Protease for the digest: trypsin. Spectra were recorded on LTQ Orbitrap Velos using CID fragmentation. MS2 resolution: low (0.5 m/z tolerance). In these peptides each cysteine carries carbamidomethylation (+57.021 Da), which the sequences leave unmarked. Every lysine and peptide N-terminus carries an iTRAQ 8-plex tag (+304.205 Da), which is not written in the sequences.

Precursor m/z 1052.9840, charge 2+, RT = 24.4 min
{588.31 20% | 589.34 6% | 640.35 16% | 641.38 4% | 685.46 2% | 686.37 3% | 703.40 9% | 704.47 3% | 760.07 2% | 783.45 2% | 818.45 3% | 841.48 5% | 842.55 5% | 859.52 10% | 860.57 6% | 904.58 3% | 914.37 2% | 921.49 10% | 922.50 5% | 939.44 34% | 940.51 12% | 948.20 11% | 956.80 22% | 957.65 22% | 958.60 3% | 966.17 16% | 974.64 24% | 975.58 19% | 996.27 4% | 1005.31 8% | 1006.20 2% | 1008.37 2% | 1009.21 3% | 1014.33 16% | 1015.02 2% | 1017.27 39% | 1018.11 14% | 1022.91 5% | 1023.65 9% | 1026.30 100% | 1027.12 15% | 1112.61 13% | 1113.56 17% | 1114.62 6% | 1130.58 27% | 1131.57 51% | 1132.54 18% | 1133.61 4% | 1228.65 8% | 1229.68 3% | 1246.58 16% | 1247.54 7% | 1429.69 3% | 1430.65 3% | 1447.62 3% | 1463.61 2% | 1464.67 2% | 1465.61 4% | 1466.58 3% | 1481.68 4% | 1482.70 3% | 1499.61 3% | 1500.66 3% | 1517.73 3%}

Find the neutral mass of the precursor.
2103.953 Da, found by subtracting 1.00728 from the m/z and multiplying the difference by 2.

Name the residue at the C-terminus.
R, that is, arginine.

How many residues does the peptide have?
Number of residues: 14.

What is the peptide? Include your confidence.
GYDRGYDDRDYYSR (confidence 99%)

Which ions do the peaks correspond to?
588.31 is y4 | 589.34 is y4+i | 640.35 is b3 | 641.38 is b3+i | 686.37 is y5-NH3 | 703.40 is y5 | 704.47 is y5+i | 841.48 is y6-H2O | 859.52 is y6 | 860.57 is y6+i | 966.17 is b13^2 | 974.64 is y7 | 975.58 is y7+i | 1113.56 is b7-H2O | 1131.57 is b7 | 1132.54 is b7+i | 1228.65 is b8-H2O | 1246.58 is b8 | 1247.54 is b8+i | 1447.62 is y11-H2O | 1465.61 is y11 | 1466.58 is y11+i | 1500.66 is b10-NH3 | 1517.73 is b10